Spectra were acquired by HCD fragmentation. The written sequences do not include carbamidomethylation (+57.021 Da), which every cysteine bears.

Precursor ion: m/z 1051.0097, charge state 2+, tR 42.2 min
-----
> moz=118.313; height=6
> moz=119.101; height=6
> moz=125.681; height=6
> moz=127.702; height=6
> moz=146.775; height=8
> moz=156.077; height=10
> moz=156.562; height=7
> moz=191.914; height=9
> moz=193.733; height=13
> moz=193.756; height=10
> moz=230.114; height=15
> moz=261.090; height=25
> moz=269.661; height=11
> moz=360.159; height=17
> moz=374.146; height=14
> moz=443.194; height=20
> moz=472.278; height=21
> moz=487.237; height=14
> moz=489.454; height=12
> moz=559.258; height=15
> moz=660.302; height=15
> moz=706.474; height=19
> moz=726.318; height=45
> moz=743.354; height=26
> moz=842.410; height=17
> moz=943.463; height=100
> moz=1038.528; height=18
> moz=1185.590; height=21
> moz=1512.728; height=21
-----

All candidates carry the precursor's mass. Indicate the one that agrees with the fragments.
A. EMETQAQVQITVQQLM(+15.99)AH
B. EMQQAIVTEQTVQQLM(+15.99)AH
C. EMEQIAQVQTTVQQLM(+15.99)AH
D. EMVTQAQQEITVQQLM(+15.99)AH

The answer is D. Matched ions (b and y): 7 for A, 7 for B, 7 for C and 11 for D.

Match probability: 0.99
Annotation:
156.08	y1
374.15	y3
487.24	y4
743.35	y6
842.41	y7
943.46	y8
1185.59	y10
1512.73	y13
261.09	b2
360.16	b3
660.30	b6
726.32	y6-NH3
1038.53	y9-H2O
443.19	b4-H2O
230.11	internal TQ